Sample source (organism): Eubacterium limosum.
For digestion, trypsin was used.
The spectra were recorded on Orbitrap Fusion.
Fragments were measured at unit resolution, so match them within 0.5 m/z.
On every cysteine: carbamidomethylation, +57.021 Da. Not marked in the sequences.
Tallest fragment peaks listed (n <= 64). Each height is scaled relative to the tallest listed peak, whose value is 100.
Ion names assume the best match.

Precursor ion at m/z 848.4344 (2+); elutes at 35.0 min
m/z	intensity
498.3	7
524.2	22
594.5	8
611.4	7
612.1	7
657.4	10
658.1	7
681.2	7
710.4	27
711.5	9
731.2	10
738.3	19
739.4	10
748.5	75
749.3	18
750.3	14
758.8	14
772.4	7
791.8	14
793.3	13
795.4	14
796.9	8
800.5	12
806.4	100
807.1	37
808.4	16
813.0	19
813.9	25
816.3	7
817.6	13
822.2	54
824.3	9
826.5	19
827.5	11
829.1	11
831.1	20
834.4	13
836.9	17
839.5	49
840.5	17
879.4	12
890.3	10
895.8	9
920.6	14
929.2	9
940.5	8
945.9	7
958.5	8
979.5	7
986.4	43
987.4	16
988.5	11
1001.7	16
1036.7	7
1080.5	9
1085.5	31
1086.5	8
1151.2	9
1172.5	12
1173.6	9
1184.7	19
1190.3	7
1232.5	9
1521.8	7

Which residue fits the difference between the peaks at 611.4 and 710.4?
Between the peaks lies a gap of 99.0, matching valine (V), for which the residue mass is 99.1.

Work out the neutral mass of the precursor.
Take the m/z, subtract 1.00728, multiply what remains by 2, and you get 1694.854 Da.

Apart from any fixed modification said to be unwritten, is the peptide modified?
No, none.

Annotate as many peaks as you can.
- y5+, 681.2
- y6+, 738.3
- y8+, 986.4
- y9+, 1085.5
- y10+, 1184.7
- y13++, 748.5
- y14++, 791.8
- b6+, 611.4
- b7+, 710.4
- b9+, 958.5
- b14+, 1521.8
- b9-H2O+, 940.5
- b7+ 13C, 711.5
- y6+ 13C, 739.4
- y8+ 13C, 987.4
- y9+ 13C, 1086.5

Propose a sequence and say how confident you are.
LSPDVVVFTGDLYDR
Est. probability: 99%

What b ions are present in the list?
b6, b7, b9 and b14.

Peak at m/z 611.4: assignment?
Identity of m/z 611.4: b6+ - the first 6 residues (LSPDVV), charge 1+.

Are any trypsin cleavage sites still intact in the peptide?
It has none.

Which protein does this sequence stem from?
Metallophosphoesterase (PTZ04_09825, A0ABT5UNP0), residues 70 to 84; number of other genes with the same peptide: 2.